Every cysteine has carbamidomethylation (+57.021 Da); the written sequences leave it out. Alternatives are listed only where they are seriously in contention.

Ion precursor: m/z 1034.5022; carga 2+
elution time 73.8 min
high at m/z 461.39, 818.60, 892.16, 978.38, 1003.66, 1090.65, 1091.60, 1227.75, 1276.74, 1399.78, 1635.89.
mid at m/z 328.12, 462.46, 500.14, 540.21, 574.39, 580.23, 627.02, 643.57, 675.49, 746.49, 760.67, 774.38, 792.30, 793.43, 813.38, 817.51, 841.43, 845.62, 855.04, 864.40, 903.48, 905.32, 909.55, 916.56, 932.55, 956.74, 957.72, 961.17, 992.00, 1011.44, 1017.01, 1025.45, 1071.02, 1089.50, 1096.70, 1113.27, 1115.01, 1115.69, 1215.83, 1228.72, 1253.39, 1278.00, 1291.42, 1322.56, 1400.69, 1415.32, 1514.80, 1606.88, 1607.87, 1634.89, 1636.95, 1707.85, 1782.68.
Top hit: GVEFPDFWSAN[+0.9840]AATIVTNK
Posterior probability: 98%
Modified residues: deamidation on N11
Molecular formula: C95H138N22O30
Share of listed intensity explained: 52%
Bond coverage: 12 of 18
Protein's organism: Cutibacterium granulosum
Observed mass: 2066.990 Da
Order not shown by the fragments: G1-V2, P5-F7, V16-K19
Assigned peaks:
  1090.65 y(11)
  892.16 y(16)^2
  1276.74 y(12)
  978.38 b(8)
  1635.89 y(15)
  461.39 y(4)
  1003.66 y(10)
  818.60 y(15)^2
  1091.60 y(11) iso1
  675.49 y(6)
  1636.95 y(15) iso1
  932.55 y(9)
  817.51 y(8)
  956.74 y(17)^2
  792.30 b(7)
  746.49 y(7)
  462.46 y(4) iso1
  1607.87 b(15)
  1025.45 parent-18^2
  574.39 y(5)
  1322.56 b(12)
  774.38 b(7)-18

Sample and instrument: The analysed material came from Cutibacterium granulosum DSM 20700. Proteolysis was carried out with trypsin. For these measurements the instrument was Orbitrap Fusion Lumos and fragmentation was done by CID. Fragment m/z values are accurate only to about 0.5.